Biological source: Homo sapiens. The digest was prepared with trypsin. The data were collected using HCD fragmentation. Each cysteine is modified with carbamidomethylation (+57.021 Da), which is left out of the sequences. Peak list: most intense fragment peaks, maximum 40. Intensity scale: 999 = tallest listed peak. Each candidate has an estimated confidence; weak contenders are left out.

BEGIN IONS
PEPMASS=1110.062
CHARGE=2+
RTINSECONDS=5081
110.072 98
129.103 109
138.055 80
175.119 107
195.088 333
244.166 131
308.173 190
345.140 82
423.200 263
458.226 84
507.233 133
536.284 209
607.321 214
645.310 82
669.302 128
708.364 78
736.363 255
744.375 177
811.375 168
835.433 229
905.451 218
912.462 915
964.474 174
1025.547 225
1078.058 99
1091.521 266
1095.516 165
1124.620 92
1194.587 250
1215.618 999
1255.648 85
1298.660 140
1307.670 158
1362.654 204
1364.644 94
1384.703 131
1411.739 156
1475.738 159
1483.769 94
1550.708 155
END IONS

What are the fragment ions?
244.166 y2
744.375 y8
912.462 y10
1025.547 y11
1124.620 y12
1255.648 y13
1384.703 y14
1483.769 y15
195.088 b2
308.173 b3
423.200 b4
536.284 b5
607.321 b6
736.363 b7
835.433 b8
964.474 b9
1095.516 b10
1194.587 b11
1307.670 b12
129.103 y1-H2O
110.072 imm H

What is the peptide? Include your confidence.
{"GHIDLAEVEMVIPAGPSMGAPK": "almost certain"}

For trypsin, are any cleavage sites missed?
None present.